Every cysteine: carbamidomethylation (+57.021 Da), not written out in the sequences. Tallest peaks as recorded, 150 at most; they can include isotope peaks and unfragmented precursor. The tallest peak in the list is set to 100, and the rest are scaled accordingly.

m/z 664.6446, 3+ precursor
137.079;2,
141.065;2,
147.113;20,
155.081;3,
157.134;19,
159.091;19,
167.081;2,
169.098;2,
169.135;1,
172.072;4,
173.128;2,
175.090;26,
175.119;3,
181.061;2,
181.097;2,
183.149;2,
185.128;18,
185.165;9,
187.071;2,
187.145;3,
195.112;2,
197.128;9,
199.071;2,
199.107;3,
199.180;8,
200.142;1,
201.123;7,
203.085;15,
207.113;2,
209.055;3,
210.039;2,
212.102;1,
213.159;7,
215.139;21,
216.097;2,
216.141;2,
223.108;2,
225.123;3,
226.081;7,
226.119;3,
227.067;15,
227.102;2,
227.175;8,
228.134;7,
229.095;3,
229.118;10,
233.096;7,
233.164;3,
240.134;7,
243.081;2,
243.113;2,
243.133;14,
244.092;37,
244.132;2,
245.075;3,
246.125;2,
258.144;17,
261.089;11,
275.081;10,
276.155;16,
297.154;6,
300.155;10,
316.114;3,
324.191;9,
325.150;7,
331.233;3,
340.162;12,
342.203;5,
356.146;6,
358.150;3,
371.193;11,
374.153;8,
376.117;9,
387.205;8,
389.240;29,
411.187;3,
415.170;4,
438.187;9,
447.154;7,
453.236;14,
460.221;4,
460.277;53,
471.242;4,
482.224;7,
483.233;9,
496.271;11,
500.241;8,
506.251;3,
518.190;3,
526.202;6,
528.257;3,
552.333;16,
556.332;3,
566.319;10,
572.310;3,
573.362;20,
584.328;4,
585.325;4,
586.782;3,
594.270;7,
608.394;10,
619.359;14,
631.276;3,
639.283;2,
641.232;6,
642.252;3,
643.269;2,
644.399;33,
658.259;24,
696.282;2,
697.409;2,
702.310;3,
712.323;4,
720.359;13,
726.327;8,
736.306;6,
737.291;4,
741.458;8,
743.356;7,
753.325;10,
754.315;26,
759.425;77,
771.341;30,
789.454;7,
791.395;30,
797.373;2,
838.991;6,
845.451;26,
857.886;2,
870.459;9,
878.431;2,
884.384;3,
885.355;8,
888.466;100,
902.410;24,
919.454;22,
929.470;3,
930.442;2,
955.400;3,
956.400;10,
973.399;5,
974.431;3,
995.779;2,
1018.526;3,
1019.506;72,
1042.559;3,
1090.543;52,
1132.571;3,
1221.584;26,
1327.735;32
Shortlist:
1. DQWGNGLMAMEDALALEK - high, 99%
Bonds covered: 13 of 17 | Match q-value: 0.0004 | Order not fixed by the main ion series: D1-Q2, W3-G6
Fragment ions: [(147.113, "y1"), (157.134, "int(AL-CO)"), (159.091, "immonium W"), (172.072, "int(GN)"), (175.090, "int(MA-CO)"), (185.128, "int(AL)"), (187.071, "int(DA)"), (203.085, "int(MA)"), (215.139, "int(LE-CO)"), (216.097, "a2"), (216.141, "int(LE-CO) M+1"), (225.123, "int(LE-H2O)"), (226.081, "b2-H2O"), (227.067, "b2-NH3"), (229.095, "int(GNG)"), (233.096, "int(ME-CO)"), (243.081, "int(ME-H2O)"), (243.133, "int(LE)"), (244.092, "b2"), (245.075, "int(ED)"), (258.144, "y2-H2O"), (261.089, "int(ME)"), (276.155, "y2"), (300.155, "int(DAL)"), (316.114, "int(EDA)"), (358.150, "int(WGN)"), (371.193, "int(DALA)"), (376.117, "int(MED)"), (389.240, "y3"), (415.170, "int(WGNG)"), (447.154, "int(AMED)"), (460.277, "y4"), (556.332, "y5-NH3"), (573.362, "y5"), (641.232, "b6-NH3"), (644.399, "y6"), (658.259, "b6"), (753.325, "b7-H2O"), (754.315, "b7-NH3"), (759.425, "y7"), (771.341, "b7"), (870.459, "y8-H2O"), (885.355, "b8-NH3"), (888.466, "y8"), (930.442, "y17-NH3²⁺"), (955.400, "b9-H2O"), (956.400, "b9-NH3"), (1019.506, "y9"), (1090.543, "y10"), (1221.584, "y11")]

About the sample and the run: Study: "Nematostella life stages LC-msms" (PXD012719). The sample analysed here came from Nematostella vectensis. Proteins were digested with trypsin. Data were collected on Q Exactive. Processing: isotope clusters collapsed and converted to charge 1; other peaks left as measured.